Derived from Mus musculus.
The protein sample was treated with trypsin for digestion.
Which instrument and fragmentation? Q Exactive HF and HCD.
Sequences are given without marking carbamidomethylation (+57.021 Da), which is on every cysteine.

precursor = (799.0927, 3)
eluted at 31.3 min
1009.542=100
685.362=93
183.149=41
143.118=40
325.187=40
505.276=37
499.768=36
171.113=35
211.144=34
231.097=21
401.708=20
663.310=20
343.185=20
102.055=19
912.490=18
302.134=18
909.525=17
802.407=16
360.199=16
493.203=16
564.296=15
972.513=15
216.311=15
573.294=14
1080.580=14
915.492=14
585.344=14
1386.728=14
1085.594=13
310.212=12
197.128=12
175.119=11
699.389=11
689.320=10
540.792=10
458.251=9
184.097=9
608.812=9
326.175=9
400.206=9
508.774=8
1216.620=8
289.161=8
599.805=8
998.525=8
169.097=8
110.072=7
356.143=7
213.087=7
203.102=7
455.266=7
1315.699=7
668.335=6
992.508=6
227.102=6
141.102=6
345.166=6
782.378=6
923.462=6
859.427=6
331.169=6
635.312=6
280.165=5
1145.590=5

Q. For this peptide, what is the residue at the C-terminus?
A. R, that is, arginine.

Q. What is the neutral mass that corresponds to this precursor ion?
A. Result 2394.256 Da; calc: (m/z − 1.00728) × 3.

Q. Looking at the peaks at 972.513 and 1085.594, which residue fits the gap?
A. Subtraction gives 113.081, which matches the residue mass of leucine or isoleucine (L/I) (113.084).

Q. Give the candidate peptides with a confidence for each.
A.
1. VAPEEHPVLLTEAPLNPK(succ)ANR (confidence 99%)

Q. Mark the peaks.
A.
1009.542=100 y8
685.362=93 y5
183.149=41 PL-CO internal
143.118=40 a2
325.187=40 PLN internal
505.276=37 y8(2+)
499.768=36 unknown
171.113=35 b2
211.144=34 PL internal
231.097=21 TE internal
401.708=20 unknown
663.310=20 b6
343.185=20 y5(2+)
102.055=19 E immonium
912.490=18 y7
302.134=18 TEA internal
909.525=17 unknown
802.407=16 unknown
360.199=16 y3
493.203=16 PEEH internal
564.296=15 unknown
972.513=15 b9
216.311=15 unknown
573.294=14 unknown
1080.580=14 y9
915.492=14 unknown
585.344=14 unknown
1386.728=14 b13
1085.594=13 b10
310.212=12 PVL internal
197.128=12 PV internal
175.119=11 y1
699.389=11 unknown
689.320=10 PEEHPV internal
540.792=10 y9(2+)
458.251=9 unknown
184.097=9 unknown
608.812=9 unknown
326.175=9 unknown
400.206=9 y6(2+)
508.774=8 unknown
1216.620=8 unknown
289.161=8 y2
599.805=8 unknown
998.525=8 unknown
169.097=8 AP internal
110.072=7 H immonium
356.143=7 PEE internal
213.087=7 TE-H2O internal
203.102=7 TE-CO internal
455.266=7 unknown
1315.699=7 b12
668.335=6 y5-NH3
992.508=6 y8-NH3
227.102=6 PE internal
141.102=6 AP-CO internal
345.166=6 unknown
782.378=6 y6-NH3
923.462=6 unknown
859.427=6 b8
331.169=6 unknown
635.312=6 a6
280.165=5 unknown
1145.590=5 unknown

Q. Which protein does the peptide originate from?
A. Actin, cytoplasmic 2 (Actg1, P63260), residues 96 to 116; it is shared, with other genes numbering 1.